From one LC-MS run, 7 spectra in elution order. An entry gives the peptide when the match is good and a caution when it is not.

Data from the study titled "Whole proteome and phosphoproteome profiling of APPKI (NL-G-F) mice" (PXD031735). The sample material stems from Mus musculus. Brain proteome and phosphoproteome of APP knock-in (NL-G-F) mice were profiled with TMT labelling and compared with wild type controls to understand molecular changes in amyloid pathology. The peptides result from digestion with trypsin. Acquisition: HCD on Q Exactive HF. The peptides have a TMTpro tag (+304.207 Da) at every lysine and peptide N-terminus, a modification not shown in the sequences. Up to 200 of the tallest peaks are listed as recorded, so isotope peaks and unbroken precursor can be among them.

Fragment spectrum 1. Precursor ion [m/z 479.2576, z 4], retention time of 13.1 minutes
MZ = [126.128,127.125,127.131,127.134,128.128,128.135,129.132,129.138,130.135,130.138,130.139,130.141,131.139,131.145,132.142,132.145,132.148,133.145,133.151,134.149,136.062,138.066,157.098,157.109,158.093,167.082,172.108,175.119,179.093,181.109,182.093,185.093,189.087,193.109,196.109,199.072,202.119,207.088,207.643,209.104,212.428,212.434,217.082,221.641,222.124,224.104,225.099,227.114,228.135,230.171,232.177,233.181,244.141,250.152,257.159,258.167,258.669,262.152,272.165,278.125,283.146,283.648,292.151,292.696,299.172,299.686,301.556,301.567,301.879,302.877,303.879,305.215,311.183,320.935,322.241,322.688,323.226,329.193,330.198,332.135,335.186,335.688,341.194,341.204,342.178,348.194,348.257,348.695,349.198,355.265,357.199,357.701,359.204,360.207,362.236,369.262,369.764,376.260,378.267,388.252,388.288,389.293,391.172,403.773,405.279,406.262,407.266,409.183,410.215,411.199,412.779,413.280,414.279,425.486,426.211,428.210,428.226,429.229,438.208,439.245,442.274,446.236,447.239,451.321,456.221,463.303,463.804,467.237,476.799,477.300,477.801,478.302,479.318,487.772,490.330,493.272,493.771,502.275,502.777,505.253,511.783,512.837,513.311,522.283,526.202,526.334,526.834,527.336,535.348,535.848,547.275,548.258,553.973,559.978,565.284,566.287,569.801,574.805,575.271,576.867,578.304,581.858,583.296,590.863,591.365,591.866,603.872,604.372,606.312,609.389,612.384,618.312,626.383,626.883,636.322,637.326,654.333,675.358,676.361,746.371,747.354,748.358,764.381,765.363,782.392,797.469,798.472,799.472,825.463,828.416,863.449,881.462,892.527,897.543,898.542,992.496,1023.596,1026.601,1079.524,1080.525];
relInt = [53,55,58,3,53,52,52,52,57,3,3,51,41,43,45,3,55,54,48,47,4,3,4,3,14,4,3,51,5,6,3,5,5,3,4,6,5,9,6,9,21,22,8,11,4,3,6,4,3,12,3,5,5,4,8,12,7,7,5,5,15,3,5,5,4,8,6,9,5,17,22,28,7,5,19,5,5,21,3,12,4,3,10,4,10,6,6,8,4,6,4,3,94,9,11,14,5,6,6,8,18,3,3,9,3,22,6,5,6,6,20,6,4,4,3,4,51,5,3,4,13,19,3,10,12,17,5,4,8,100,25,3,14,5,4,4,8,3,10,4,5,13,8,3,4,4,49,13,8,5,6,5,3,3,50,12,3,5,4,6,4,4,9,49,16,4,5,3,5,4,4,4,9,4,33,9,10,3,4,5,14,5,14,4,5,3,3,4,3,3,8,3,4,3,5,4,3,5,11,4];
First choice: KSEVQAHS[Phospho]PSR
Confidence: 99%
Protein's organism: Mus musculus; Residues the ladder does not order: none
Fragment assignments: reporter = 126.128; reporter = 127.125; reporter = 127.131; reporter = 127.134; reporter = 128.128; reporter = 128.135; reporter = 129.132; reporter = 129.138; reporter = 130.135; reporter = 130.138; reporter = 130.139; reporter = 130.141; reporter = 131.139; reporter = 131.145; reporter = 132.142; reporter = 132.145; reporter = 132.148; reporter = 133.145; reporter = 133.151; reporter = 134.149; int PS-CO = 157.098; y1-H2O+ = 157.109; y1-NH3+ = 158.093; int PS-H2O = 167.082; y1+ = 175.119; int AH-CO = 181.109; int PS = 185.093; int SE-CO = 189.087; int SE-H2O = 199.072; int AH = 209.104; int SE = 217.082; int VQ = 228.135; y2-H2O+ = 244.141; y2+ = 262.152; y5-H3PO4++ = 283.146; y5-H3PO4++ 13C = 283.648; int VQA = 299.172; intact tag = 305.215; y5++ = 332.135; y3-H2O+ = 341.194; y3-NH3+ = 342.178; y3+ = 359.204; y3+ 13C = 360.207; b1++ = 369.262; b1++ 13C = 369.764; b2-H2O++ = 403.773; b2++ = 412.779; b2++ 13C = 413.280; y4-H3PO4+ = 428.226; y4-H3PO4+ 13C = 429.229; b3++ = 477.300; b3++ 13C = 477.801; b3++ 13C2 = 478.302; y4+ = 526.202; b4++ = 526.834; b4++ 13C = 527.336; y5-H3PO4+ = 565.284; y5-H3PO4+ 13C = 566.287; b5-H2O++ = 581.858; b5++ = 590.863; b5++ 13C = 591.365; b5++ 13C2 = 591.866; b6++ = 626.383; b6++ 13C = 626.883; y6-H3PO4+ = 636.322; y6-H3PO4+ 13C = 637.326; y7-H3PO4+ = 764.381; y8-H3PO4+ = 863.449; y9-H3PO4+ = 992.496; y10-H3PO4+ = 1079.524; y10-H3PO4+ 13C = 1080.525

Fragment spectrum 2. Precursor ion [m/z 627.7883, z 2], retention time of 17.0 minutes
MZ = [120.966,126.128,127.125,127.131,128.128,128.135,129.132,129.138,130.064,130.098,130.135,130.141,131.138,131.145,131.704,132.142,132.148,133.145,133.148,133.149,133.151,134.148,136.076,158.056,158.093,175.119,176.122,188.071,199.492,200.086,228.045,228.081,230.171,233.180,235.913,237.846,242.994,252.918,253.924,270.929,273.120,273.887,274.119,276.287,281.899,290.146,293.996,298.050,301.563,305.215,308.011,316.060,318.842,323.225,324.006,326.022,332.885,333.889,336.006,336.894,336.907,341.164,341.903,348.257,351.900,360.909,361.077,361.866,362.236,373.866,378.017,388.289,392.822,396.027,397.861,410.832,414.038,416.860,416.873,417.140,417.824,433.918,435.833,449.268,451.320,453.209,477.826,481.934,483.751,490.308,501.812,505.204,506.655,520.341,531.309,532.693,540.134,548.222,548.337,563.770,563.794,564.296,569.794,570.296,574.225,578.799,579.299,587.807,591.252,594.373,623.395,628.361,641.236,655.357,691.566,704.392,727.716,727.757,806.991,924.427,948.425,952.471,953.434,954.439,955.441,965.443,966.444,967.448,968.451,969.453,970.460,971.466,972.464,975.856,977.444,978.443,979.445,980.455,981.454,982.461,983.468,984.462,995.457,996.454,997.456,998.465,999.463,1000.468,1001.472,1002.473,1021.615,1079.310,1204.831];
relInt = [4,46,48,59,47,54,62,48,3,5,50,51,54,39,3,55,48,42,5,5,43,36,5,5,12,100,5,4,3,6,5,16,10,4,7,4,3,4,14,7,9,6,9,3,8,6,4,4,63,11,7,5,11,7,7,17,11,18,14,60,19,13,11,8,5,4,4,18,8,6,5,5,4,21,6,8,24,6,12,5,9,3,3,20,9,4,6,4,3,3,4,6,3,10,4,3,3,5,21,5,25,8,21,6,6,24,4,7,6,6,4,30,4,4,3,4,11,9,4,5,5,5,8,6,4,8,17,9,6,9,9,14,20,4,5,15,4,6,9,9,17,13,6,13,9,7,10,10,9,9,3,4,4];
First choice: GSVSS[Phospho]YDR
Confidence: 60%
Other possibilities: GSVS[Phospho]SYDR - 35%
Protein's organism: Mus musculus
Fragment assignments under the best match: reporter = 126.128; reporter = 127.125; reporter = 127.131; reporter = 128.128; reporter = 128.135; reporter = 129.132; reporter = 129.138; reporter = 130.135; reporter = 130.141; reporter = 131.138; reporter = 131.145; reporter = 132.142; reporter = 132.148; reporter = 133.145; reporter = 133.148; reporter = 133.149; reporter = 133.151; reporter = 134.148; immonium Y = 136.076; y1-NH3+ = 158.093; y1+ = 175.119; y1+ 13C = 176.122; y2-NH3+ = 273.120; y2+ = 290.146; intact tag = 305.215; b1+ = 362.236; b2+ = 449.268; y3+ = 453.209; a3+ = 520.341; b3+ = 548.337; p-H3PO4++ = 578.799; p-H3PO4++ 13C = 579.299; b5-H3PO4+ = 704.392

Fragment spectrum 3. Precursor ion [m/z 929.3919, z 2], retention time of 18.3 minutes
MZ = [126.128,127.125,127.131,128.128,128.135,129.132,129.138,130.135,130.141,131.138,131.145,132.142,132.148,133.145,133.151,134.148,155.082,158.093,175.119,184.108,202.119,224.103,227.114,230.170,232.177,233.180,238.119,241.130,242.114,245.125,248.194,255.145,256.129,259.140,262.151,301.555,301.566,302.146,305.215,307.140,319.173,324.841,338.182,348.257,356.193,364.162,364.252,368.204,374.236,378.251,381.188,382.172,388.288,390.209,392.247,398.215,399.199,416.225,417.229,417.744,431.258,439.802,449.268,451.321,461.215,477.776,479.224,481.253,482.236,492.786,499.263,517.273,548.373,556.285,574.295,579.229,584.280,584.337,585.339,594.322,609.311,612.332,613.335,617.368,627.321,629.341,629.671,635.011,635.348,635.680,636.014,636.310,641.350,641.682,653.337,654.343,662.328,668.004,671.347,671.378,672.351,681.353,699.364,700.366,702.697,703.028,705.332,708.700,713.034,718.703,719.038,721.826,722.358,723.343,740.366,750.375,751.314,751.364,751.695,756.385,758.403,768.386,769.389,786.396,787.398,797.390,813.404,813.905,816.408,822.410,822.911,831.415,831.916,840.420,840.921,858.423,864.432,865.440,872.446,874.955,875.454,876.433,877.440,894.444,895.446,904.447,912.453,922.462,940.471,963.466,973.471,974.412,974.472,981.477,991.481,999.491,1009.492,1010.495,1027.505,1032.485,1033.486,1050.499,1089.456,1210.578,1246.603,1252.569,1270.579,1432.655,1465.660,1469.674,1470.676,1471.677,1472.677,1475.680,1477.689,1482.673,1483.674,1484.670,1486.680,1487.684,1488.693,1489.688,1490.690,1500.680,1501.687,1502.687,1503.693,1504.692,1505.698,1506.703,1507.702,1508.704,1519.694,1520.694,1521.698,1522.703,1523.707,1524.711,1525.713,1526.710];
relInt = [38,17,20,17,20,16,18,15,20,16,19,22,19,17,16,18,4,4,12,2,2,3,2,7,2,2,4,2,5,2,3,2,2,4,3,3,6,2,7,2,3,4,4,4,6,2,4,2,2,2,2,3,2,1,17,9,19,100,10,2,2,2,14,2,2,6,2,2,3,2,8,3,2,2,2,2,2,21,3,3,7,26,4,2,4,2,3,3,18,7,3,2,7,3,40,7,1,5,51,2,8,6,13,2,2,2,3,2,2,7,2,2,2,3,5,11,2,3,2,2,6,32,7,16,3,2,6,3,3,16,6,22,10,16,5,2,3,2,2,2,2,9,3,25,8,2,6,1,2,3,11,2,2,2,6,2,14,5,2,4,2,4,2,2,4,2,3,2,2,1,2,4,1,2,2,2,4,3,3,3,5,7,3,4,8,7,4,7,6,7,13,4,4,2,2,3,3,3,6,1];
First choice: SGYSSPGS[Phospho]PGT[Phospho]PGSR
Confidence: 50%
Other possibilities: SGYSS[Phospho]PGSPGT[Phospho]PGSR - 45%
Protein's organism: Mus musculus
Fragment assignments under the best match: reporter = 126.128; reporter = 127.125; reporter = 127.131; reporter = 128.128; reporter = 128.135; reporter = 129.132; reporter = 129.138; reporter = 130.135; reporter = 130.141; reporter = 131.138; reporter = 131.145; reporter = 132.142; reporter = 132.148; reporter = 133.145; reporter = 133.151; reporter = 134.148; int PG = 155.082; y1-NH3+ = 158.093; y1+ = 175.119; int SPG-H2O = 224.103; int SPG = 242.114; y2-NH3+ = 245.125; y2+ = 262.151; y3-NH3+ = 302.146; intact tag = 305.215; y3+ = 319.173; a1+ = 364.252; b1+ = 392.247; y4-H2O+ = 398.215; y4-NH3+ = 399.199; y4+ = 416.225; y4+ 13C = 417.229; b2-H2O+ = 431.258; b2+ = 449.268; y5-H3PO4+ = 499.263; y6-H3PO4+ = 556.285; y5-H2O+ = 579.229; a3+ = 584.337; a3+ 13C = 585.339; b3-H2O+ = 594.322; b3+ = 612.332; b3+ 13C = 613.335; y7-H3PO4+ = 653.337; y7-H3PO4+ 13C = 654.343; b4-H2O+ = 681.353; b4+ = 699.364; b4+ 13C = 700.366; y7+ = 751.314; a5+ = 758.403; b5-H2O+ = 768.386; b5-H2O+ 13C = 769.389; b5+ = 786.396; b5+ 13C = 787.398; b7-H2O+ = 922.462; b7+ = 940.471; y10-H3PO4+ = 974.412; b8-H3PO4+ = 1009.492; b8-H3PO4+ 13C = 1010.495; b8-H2O+ = 1089.456

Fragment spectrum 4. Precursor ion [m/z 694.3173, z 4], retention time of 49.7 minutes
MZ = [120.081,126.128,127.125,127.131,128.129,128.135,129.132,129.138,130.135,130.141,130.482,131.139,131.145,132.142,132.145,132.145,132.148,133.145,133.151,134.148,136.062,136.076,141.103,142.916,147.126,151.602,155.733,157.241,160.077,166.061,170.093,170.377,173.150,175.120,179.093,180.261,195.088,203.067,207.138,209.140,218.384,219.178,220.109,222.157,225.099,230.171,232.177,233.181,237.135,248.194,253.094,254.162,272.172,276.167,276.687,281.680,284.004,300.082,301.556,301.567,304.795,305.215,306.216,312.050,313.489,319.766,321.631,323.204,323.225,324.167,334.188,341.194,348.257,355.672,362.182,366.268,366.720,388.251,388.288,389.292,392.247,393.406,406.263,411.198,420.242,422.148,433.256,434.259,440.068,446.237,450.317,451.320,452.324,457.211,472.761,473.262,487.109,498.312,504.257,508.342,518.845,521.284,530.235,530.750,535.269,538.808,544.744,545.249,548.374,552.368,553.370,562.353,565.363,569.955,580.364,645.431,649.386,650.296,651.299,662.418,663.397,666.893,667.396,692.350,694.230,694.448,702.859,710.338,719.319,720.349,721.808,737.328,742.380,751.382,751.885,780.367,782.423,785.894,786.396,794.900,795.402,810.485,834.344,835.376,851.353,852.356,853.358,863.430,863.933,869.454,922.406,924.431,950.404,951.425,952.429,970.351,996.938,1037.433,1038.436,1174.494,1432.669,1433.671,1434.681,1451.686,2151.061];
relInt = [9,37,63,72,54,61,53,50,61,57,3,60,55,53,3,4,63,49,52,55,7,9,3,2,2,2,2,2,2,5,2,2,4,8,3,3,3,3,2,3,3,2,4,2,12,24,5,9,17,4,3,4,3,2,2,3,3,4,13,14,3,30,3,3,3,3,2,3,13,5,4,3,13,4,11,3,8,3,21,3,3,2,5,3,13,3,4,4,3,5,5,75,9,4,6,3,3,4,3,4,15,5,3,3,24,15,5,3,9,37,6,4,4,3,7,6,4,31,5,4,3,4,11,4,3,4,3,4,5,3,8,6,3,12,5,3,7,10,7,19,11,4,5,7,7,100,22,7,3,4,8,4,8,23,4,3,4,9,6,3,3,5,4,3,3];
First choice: DDDSDVHSPRYS[Phospho]FSDDTK
Confidence: 80%
Other possibilities: DDDSDVHS[Phospho]PRYSFSDDTK - 15%
Protein's organism: Mus musculus
Fragment assignments under the best match: immonium F = 120.081; reporter = 126.128; reporter = 127.125; reporter = 127.131; reporter = 128.129; reporter = 128.135; reporter = 129.132; reporter = 129.138; reporter = 130.135; reporter = 130.141; reporter = 131.139; reporter = 131.145; reporter = 132.142; reporter = 132.145; reporter = 132.145; reporter = 132.148; reporter = 133.145; reporter = 133.151; reporter = 134.148; immonium Y = 136.076; int DS = 203.067; int VH-CO = 209.140; int HS = 225.099; int VH = 237.135; int PR = 254.162; y2++ = 276.687; intact tag = 305.215; intact tag 13C = 306.216; int VHS = 324.167; int SPR = 341.194; a1+ = 392.247; b1+ = 420.242; y1+ = 451.320; y1+ 13C = 452.324; int SPRY = 504.257; b2+ = 535.269; b7++ = 544.744; b7++ 13C = 545.249; y2+ = 552.368; y2+ 13C = 553.370; y3-H2O+ = 649.386; b3+ = 650.296; b3+ 13C = 651.299; y3+ = 667.396; y9-H3PO4++ = 702.859; b4-H2O+ = 719.319; b4+ = 737.328; y10-H3PO4++ = 751.382; y10-H3PO4++ 13C = 751.885; y4+ = 782.423; y11-H3PO4++ = 794.900; y11-H3PO4++ 13C = 795.402; b5-H2O+ = 834.344; y11-NH3++ = 835.376; b5+ = 852.356; b5+ 13C = 853.358; y12-H3PO4++ = 863.430; y12-H3PO4++ 13C = 863.933; y5+ = 869.454; b6+ = 951.425; b6+ 13C = 952.429

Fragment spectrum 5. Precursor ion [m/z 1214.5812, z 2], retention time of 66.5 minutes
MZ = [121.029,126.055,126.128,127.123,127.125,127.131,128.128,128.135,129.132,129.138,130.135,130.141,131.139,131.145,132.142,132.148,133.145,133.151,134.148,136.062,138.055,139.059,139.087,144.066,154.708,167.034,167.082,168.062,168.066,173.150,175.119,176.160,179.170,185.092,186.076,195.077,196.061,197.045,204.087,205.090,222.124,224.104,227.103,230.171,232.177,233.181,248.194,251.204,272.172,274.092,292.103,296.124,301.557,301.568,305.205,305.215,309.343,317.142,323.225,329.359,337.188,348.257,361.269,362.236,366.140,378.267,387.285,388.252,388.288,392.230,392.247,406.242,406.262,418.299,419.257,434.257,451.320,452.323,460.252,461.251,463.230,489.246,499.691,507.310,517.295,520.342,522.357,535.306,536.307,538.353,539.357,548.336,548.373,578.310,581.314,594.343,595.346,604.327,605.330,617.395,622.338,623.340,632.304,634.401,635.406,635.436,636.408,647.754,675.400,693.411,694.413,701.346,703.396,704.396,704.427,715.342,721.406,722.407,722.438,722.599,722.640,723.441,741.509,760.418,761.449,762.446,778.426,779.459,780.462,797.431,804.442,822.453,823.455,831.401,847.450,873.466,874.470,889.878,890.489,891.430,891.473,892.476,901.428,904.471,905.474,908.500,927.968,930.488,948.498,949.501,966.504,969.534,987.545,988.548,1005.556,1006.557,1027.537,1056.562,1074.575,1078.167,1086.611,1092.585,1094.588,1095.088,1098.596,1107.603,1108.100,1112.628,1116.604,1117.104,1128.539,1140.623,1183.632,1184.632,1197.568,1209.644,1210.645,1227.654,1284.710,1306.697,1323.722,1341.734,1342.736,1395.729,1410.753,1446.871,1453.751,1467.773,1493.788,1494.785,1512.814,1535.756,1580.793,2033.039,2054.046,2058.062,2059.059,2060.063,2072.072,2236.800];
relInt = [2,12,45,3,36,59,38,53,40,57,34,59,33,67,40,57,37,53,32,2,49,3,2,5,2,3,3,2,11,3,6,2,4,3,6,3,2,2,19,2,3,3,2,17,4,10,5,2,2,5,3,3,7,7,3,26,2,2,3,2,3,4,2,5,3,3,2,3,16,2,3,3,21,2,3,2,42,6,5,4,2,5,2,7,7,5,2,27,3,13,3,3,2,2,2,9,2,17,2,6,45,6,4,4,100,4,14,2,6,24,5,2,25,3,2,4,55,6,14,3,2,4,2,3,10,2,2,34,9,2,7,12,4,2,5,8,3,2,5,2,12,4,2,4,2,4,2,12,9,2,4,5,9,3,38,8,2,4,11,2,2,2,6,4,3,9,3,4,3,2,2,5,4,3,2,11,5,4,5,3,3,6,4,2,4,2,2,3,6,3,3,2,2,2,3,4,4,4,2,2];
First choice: TESVTS[Phospho]GPLS[Phospho]PEGSPSK
Confidence: 99%
Protein's organism: Mus musculus; Residues the ladder does not order: S6-S10
Fragment assignments: reporter = 126.128; reporter = 127.123; reporter = 127.125; reporter = 127.131; reporter = 128.128; reporter = 128.135; reporter = 129.132; reporter = 129.138; reporter = 130.135; reporter = 130.141; reporter = 131.139; reporter = 131.145; reporter = 132.142; reporter = 132.148; reporter = 133.145; reporter = 133.151; reporter = 134.148; int SP-H2O = 167.082; int SP = 185.092; int PE = 227.103; intact tag = 305.215; a1+ = 378.267; b1+ = 406.262; y1+ = 451.320; y1+ 13C = 452.323; a2+ = 507.310; b2-H2O+ = 517.295; y2-H2O+ = 520.342; b2+ = 535.306; b2+ 13C = 536.307; y2+ = 538.353; y2+ 13C = 539.357; a3+ = 594.343; a3+ 13C = 595.346; b3-H2O+ = 604.327; b3-H2O+ 13C = 605.330; y3-H2O+ = 617.395; b3+ = 622.338; b3+ 13C = 623.340; y3+ = 635.406; y3+ 13C = 636.408; a4+ = 693.411; a4+ 13C = 694.413; b4-H2O+ = 703.396; b4-H2O+ 13C = 704.396; y4-H2O+ = 704.427; b4+ = 721.406; b4+ 13C = 722.407; y4+ = 722.438; y4+ 13C = 723.441; y5-H2O+ = 761.449; y5-H2O+ 13C = 762.446; y5+ = 779.459; y5+ 13C = 780.462; b5-H2O+ = 804.442; b5+ = 822.453; b5+ 13C = 823.455; y6-H2O+ = 890.489; b6-H3PO4+ = 891.473; b6-H3PO4+ 13C = 892.476; y6+ = 908.500; b7-H3PO4+ = 948.498; b7-H3PO4+ 13C = 949.501; y7-H2O+ = 987.545; y7-H2O+ 13C = 988.548; y7+ = 1005.556; y7+ 13C = 1006.557; y8-H3PO4+ = 1074.575; y10-H3PO4+ = 1284.710; y11-H3PO4+ = 1341.734; y11-H3PO4+ 13C = 1342.736

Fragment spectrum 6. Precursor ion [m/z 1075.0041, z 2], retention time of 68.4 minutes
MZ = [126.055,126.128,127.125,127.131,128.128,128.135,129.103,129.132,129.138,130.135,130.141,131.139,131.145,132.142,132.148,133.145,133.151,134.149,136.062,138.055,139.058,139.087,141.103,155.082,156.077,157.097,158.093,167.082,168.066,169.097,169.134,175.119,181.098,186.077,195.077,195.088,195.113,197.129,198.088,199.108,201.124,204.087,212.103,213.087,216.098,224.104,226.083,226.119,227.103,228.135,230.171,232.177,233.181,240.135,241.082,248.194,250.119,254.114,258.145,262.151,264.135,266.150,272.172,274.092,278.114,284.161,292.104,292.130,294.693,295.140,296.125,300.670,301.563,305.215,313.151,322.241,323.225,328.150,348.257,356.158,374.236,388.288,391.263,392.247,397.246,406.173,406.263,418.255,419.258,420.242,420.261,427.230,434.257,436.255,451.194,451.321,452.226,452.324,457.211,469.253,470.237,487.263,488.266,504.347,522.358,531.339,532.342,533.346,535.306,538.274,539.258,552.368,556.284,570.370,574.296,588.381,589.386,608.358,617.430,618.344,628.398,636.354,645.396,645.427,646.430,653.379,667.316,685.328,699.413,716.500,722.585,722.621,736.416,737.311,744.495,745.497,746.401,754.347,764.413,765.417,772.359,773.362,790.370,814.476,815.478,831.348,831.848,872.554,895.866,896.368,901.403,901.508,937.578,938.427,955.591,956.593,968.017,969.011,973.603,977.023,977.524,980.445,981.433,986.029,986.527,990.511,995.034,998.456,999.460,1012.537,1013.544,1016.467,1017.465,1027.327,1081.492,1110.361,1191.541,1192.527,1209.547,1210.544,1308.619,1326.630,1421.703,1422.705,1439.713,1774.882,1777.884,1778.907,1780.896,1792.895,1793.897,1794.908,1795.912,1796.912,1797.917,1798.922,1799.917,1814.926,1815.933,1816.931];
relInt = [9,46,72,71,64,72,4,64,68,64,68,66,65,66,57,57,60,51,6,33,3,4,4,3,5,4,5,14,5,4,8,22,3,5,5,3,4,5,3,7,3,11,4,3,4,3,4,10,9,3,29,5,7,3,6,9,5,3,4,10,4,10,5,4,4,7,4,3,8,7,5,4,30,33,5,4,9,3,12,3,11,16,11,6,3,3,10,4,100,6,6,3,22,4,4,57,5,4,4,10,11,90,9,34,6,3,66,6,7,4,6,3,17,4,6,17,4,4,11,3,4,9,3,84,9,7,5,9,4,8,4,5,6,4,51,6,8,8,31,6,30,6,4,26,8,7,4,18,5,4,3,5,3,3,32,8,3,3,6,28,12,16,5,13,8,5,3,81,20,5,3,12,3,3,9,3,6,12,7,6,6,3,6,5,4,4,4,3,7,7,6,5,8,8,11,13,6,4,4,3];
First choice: NILVQT[Phospho]PESES[Phospho]PQSR
Confidence: 90%
Other possibilities: NILVQT[Phospho]PES[Phospho]ESPQSR - 5%
Protein's organism: Mus musculus; Residues the ladder does not order: T6-S11, P12-Q13
Fragment assignments under the best match: reporter = 126.128; reporter = 127.125; reporter = 127.131; reporter = 128.128; reporter = 128.135; reporter = 129.132; reporter = 129.138; reporter = 130.135; reporter = 130.141; reporter = 131.139; reporter = 131.145; reporter = 132.142; reporter = 132.148; reporter = 133.145; reporter = 133.151; reporter = 134.149; y1-NH3+ = 158.093; y1+ = 175.119; int QS-H2O = 198.088; int PE-CO = 199.108; int QS = 216.098; int PQ = 226.119; int PE = 227.103; int VQ = 228.135; y2+ = 262.151; int PQS-H2O = 295.140; intact tag = 305.215; int PQS = 313.151; a1+ = 391.263; b1+ = 419.258; b1+ 13C = 420.261; y4-H2O+ = 469.253; y4-NH3+ = 470.237; y4+ = 487.263; y4+ 13C = 488.266; a2+ = 504.347; b2+ = 532.342; b2+ 13C = 533.346; y5-H3PO4+ = 556.284; a3+ = 617.430; b3-NH3+ = 628.398; b3+ = 645.427; b3+ 13C = 646.430; y6-H3PO4+ = 685.328; a4+ = 716.500; b4+ = 744.495; b4+ 13C = 745.497; y7-H3PO4+ = 772.359; y7-H3PO4+ 13C = 773.362; b5+ = 872.554; y8-H3PO4+ = 901.403; b6-H3PO4+ = 955.591; b6-H3PO4+ 13C = 956.593; y9-H3PO4+ = 998.456; y9-H3PO4+ 13C = 999.460

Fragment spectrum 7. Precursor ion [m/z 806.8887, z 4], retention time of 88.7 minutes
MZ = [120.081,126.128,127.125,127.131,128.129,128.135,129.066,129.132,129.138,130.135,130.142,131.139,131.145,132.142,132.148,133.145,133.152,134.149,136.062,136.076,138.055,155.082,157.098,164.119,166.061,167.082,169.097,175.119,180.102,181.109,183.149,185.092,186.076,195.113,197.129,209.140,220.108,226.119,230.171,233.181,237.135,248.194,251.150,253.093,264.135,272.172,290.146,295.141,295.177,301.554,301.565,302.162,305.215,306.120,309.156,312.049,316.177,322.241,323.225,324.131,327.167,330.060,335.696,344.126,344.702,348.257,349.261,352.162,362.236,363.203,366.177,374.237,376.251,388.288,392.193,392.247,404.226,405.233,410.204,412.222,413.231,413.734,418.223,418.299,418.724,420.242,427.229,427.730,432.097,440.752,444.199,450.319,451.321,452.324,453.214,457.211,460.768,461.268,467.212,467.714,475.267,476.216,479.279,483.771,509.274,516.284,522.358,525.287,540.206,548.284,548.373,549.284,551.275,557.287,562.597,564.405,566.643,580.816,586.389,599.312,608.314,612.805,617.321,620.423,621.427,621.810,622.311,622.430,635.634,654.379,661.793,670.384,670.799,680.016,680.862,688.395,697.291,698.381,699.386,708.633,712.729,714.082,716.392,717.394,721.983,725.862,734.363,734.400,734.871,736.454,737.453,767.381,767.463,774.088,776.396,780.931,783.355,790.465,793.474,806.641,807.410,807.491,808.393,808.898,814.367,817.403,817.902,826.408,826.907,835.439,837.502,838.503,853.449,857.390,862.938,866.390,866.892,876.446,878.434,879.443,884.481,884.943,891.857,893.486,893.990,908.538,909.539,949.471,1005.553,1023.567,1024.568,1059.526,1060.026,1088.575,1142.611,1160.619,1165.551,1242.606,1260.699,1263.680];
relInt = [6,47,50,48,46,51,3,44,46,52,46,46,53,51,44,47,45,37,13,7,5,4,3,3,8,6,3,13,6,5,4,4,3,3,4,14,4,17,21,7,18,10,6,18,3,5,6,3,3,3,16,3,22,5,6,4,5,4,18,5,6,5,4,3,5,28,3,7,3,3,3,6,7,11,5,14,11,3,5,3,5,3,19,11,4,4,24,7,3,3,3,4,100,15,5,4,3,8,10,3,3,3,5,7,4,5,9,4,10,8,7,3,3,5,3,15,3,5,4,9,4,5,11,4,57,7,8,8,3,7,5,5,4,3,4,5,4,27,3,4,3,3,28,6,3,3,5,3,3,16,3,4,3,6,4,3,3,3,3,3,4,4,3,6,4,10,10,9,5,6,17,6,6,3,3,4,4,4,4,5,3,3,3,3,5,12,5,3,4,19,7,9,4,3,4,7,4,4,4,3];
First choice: YSVLQQHAEADGVEALDS[Phospho]TS[Phospho]HAK
Confidence: 45%
Other possibilities: YSVLQQHAEADGVEALDST[Phospho]S[Phospho]HAK - 30%; YSVLQQHAEADGVEALDS[Phospho]T[Phospho]SHAK - 10%
Protein's organism: Mus musculus
Fragment assignments under the best match: reporter = 126.128; reporter = 127.125; reporter = 127.131; reporter = 128.129; reporter = 128.135; reporter = 129.132; reporter = 129.138; reporter = 130.135; reporter = 130.142; reporter = 131.139; reporter = 131.145; reporter = 132.142; reporter = 132.148; reporter = 133.145; reporter = 133.152; reporter = 134.149; immonium Y = 136.076; intact tag = 305.215; y1+ = 451.321; y1+ 13C = 452.324; y2+ = 522.358; b7++ = 580.816; y8-H3PO4++ = 612.805; b3+ = 654.379; y8++ = 661.793; b9++ = 680.862; b10++ = 716.392; b4+ = 767.463; y4+ = 826.408; b6-H2O+ = 1005.553; b6+ = 1023.567; b6+ 13C = 1024.568; b7-H2O+ = 1142.611; b7+ = 1160.619